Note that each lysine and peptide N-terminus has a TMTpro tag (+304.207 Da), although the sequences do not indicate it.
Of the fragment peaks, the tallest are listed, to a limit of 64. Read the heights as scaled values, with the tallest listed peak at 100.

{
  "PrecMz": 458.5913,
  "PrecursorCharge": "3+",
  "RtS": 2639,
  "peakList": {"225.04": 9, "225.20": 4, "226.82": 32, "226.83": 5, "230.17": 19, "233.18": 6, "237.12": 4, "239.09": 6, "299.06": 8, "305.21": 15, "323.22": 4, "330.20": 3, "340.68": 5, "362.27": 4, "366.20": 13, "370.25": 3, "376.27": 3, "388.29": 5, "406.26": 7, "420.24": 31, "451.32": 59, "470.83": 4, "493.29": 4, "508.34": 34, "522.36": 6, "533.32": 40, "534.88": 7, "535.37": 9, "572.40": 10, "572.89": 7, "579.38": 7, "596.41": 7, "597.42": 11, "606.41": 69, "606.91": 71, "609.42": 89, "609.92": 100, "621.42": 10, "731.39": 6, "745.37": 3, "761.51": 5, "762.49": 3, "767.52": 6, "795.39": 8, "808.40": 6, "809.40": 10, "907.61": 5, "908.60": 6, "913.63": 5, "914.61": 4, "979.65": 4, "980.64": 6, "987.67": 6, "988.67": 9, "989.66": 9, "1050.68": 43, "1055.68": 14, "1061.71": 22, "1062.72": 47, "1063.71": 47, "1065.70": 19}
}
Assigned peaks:
- 305.21: tag ion
- 420.24: b1
- 451.32: y1
- 508.34: y2
- 533.32: b2
- 579.38: y3
- 731.39: b4-CH4SO
- 795.39: b4
Peptide call: DIM(ox)DAGK [high, 99%]
Modifications: oxidation on M3
Theoretical neutral mass: 1372.7517 Da
Mass error: +0.2 ppm
Cleavages seen: 5 of 6
Neutral mass: 1372.752 Da

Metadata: The peptides come from proteins digested with trypsin. Mass spectrometer used: Orbitrap Fusion Lumos.